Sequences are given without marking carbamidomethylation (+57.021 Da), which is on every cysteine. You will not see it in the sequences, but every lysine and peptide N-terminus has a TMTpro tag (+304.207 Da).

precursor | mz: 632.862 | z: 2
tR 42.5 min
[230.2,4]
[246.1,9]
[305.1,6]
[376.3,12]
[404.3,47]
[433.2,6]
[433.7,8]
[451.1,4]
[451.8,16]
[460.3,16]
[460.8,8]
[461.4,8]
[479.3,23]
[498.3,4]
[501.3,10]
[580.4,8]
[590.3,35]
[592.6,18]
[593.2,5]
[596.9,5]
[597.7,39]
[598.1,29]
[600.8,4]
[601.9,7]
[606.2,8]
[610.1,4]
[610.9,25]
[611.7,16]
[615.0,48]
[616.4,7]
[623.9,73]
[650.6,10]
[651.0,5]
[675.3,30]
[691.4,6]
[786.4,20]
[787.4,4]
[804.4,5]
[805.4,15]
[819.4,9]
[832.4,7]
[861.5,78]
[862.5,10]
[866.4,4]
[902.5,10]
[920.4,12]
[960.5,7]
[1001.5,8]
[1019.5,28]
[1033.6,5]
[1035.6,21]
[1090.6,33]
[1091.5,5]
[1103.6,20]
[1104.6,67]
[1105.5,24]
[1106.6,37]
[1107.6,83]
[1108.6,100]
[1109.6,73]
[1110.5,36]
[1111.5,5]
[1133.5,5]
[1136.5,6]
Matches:
* VGETGATVAR: 0.99
Mods: only the fixed ones
Monoisotopic mass: 1263.7108 Da
Explained intensity: 33%
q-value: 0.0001
Species: Streptomyces formicae
Peak annotations: {"y2": 246.1, "y7": 675.3, "y8": 804.4, "y9": 861.5, "b1": 404.3, "b3": 590.3, "b4": 691.4, "b6": 819.4, "b7": 920.4, "b8": 1019.5, "b9": 1090.6, "y8-H2O": 786.4, "b7-H2O": 902.5, "b8-H2O": 1001.5, "a1": 376.3, "a2": 433.2, "precursor-H2O++": 623.9, "y9 isotope": 862.5, "b9 isotope": 1091.5}

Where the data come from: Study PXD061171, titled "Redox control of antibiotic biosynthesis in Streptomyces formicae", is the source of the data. Sample origin: Streptomyces formicae. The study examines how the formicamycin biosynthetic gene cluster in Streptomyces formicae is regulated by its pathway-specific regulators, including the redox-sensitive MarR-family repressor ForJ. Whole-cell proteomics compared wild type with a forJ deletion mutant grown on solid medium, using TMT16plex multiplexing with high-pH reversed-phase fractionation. Conditions of this sample: material: whole-cell biomass; medium: SFM agar; time: 5 days growth. The digestion used trypsin. Acquisition details: instrument Orbitrap Eclipse, fragmentation CID. The fragment scans are low resolution (about ±0.5 m/z).